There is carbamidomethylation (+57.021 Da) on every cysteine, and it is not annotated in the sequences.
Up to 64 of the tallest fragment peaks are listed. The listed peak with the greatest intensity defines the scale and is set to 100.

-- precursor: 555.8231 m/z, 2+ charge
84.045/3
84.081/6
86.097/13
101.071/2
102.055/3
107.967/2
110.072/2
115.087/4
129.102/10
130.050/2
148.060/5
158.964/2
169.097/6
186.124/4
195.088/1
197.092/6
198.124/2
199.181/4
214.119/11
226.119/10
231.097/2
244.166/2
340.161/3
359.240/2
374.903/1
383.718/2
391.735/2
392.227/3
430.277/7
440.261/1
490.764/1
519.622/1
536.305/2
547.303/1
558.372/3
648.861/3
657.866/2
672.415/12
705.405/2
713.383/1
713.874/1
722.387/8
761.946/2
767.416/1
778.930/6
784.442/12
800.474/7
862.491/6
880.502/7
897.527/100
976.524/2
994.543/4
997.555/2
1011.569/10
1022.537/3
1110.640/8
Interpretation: VNPQNKAARL [secure]
Mods: none
Molecular formula: C47H83N17O14
Monoisotopic mass: 1109.6305 Da
Mass error: +1.0 ppm
Cleavages seen: 7 of 9
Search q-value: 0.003
Species: Homo sapiens
Peptide ends: one end was not made by the enzyme
Residues the ladder does not order: A8-L10
Fragment annotation:
84.045/3 = imm. Q-NH3
84.081/6 = imm. K-NH3
86.097/13 = imm. L/I
101.071/2 = imm. Q
102.055/3 = unassigned
107.967/2 = unassigned
110.072/2 = unassigned
115.087/4 = unassigned
129.102/10 = unassigned
130.050/2 = unassigned
148.060/5 = unassigned
158.964/2 = unassigned
169.097/6 = unassigned
186.124/4 = a2
195.088/1 = unassigned
197.092/6 = b2-NH3
198.124/2 = internal-PQ-CO
199.181/4 = unassigned
214.119/11 = b2
226.119/10 = internal-PQ
231.097/2 = unassigned
244.166/2 = unassigned
340.161/3 = internal-NPQ
359.240/2 = y3
374.903/1 = unassigned
383.718/2 = unassigned
391.735/2 = unassigned
392.227/3 = y7-NH3^2
430.277/7 = y4
440.261/1 = unassigned
490.764/1 = unassigned
519.622/1 = unassigned
536.305/2 = unassigned
547.303/1 = unassigned
558.372/3 = y5
648.861/3 = unassigned
657.866/2 = unassigned
672.415/12 = y6
705.405/2 = unassigned
713.383/1 = unassigned
713.874/1 = unassigned
722.387/8 = unassigned
761.946/2 = unassigned
767.416/1 = unassigned
778.930/6 = unassigned
784.442/12 = unassigned
800.474/7 = y7
862.491/6 = unassigned
880.502/7 = y8-NH3
897.527/100 = y8
976.524/2 = unassigned
994.543/4 = y9-NH3
997.555/2 = unassigned
1011.569/10 = y9
1022.537/3 = unassigned
1110.640/8 = prec

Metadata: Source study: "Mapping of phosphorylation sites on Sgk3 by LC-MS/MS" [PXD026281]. The analysed material came from Homo sapiens. The study maps phosphorylation sites on recombinant human Sgk3 kinase purified from two expression hosts, insect Sf9 cells and human HEK 293T cells, to check stimulation loop, turn motif and hydrophobic motif phosphorylation. Each purified protein was digested with GluC and analysed by LC-MS/MS. The sample: strain: HEK 293T cells (expression host); material: purified recombinant Sgk3 protein; extract: GluC digest. Digested with Glu-C. What were the spectra measured on? Q Exactive. Peaks come from MaxQuant's processed lists, in which most multiply charged fragments are given as 1+.